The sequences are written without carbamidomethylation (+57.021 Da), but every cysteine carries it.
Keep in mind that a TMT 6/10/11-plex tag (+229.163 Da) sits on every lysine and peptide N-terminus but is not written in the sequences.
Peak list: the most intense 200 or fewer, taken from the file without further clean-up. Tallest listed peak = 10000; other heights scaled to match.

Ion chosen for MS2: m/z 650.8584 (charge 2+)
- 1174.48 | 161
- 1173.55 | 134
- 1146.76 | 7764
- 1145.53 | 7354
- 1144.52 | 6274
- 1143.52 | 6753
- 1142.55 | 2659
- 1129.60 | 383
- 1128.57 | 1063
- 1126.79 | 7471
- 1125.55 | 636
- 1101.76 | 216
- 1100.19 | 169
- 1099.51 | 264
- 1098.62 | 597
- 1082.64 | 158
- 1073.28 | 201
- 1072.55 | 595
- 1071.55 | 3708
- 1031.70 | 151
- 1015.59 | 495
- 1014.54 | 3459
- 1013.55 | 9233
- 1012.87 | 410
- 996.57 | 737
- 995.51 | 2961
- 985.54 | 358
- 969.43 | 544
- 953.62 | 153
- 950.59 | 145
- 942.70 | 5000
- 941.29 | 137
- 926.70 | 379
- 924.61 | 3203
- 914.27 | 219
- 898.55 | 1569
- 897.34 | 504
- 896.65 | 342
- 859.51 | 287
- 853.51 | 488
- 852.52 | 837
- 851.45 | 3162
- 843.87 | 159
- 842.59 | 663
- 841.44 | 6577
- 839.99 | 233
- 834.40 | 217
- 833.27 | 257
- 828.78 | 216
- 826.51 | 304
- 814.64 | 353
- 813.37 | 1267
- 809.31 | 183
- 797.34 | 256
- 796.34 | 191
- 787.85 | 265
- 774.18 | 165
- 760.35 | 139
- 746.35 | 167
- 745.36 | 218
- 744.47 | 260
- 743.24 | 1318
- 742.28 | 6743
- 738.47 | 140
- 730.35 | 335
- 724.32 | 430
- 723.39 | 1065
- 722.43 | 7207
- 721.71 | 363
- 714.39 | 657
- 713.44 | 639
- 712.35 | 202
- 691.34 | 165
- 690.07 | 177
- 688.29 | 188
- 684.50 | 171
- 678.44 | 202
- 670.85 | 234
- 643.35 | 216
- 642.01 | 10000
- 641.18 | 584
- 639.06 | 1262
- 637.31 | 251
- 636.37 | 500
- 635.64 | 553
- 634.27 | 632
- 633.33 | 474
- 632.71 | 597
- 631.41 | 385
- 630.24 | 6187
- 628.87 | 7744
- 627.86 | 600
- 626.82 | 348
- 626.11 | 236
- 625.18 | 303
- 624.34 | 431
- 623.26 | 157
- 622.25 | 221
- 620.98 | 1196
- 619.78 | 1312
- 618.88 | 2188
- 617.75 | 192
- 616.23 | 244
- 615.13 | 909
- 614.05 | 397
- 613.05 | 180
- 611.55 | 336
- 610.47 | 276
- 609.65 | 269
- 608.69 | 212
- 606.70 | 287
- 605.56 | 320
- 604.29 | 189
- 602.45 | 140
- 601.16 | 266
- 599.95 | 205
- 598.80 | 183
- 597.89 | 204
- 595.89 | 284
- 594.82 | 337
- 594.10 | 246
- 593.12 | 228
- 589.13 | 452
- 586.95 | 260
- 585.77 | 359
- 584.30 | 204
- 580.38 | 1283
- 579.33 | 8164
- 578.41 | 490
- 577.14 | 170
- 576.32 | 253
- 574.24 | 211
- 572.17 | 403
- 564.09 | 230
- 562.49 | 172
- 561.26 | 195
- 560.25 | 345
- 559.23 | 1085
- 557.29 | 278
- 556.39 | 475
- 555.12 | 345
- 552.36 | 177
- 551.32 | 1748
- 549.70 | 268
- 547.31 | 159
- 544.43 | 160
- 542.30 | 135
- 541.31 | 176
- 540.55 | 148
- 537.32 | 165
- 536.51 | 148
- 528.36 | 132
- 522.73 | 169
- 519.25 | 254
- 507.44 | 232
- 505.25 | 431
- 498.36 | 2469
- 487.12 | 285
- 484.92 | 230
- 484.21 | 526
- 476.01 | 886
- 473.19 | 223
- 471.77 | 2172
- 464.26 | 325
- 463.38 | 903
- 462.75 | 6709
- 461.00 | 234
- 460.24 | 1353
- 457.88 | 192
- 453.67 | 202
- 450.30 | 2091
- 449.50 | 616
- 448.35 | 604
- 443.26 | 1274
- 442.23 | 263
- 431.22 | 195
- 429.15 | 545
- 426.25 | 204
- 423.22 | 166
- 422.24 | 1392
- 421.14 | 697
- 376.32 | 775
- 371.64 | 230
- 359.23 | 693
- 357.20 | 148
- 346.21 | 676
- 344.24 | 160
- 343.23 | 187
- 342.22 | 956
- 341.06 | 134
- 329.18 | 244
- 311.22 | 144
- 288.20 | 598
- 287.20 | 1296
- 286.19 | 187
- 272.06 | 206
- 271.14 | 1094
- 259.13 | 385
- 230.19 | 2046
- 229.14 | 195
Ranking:
1. GYEYVTAIR (confidence 99%)
Calculated monoisotopic mass: 1299.7026 Da
Precursor error: -0.3 ppm
Share of listed intensity explained: 36%
Bonds covered: 7 of 8
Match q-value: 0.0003
Protein match: Serotransferrin (TF, P02787)
Location: 335-343
Precursor neutral mass: 1299.702 Da
Ion assignments: 359.23 is y_3 +AIR, 460.24 is y_4 +T, 559.23 is y_5 +V, 722.43 is y_6 +Y, 851.45 is y_7 +E, 1014.54 is y_8 +Y, 287.20 is b_1 +G, 450.30 is b_2 +Y, 579.33 is b_3 +E, 742.28 is b_4 +Y, 841.44 is b_5 +V, 1013.55 is b_7 +TA, 342.22 is y_3-17, 443.26 is y_4-17, 995.51 is b_7-18, 422.24 is a_2, 551.32 is a_3, 271.14 is y_2-17 or y_5-18^2, 642.01 is precursor-18^2, 560.25 is y_5 M+1, 580.38 is b_3 M+1, 723.39 is y_6 M+1, 743.24 is b_4 M+1, 842.59 is b_5 M+1, 852.52 is y_7 M+1, 1015.59 is y_8 M+1

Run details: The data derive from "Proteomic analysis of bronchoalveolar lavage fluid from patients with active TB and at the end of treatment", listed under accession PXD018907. The sample was taken from Homo sapiens. Recorded for this sample: material: bronchoalveolar lavage fluid supernatant; mixed groups: active TB pretreatment and end of treatment in one TMT set; extract: albumin and IgG depleted, C18 StageTip fractionated peptides; fraction: fraction 4. Digestion of the proteins employed trypsin. Spectra were recorded on Orbitrap Fusion Lumos using CID fragmentation. Fragment m/z values are accurate only to about 0.5.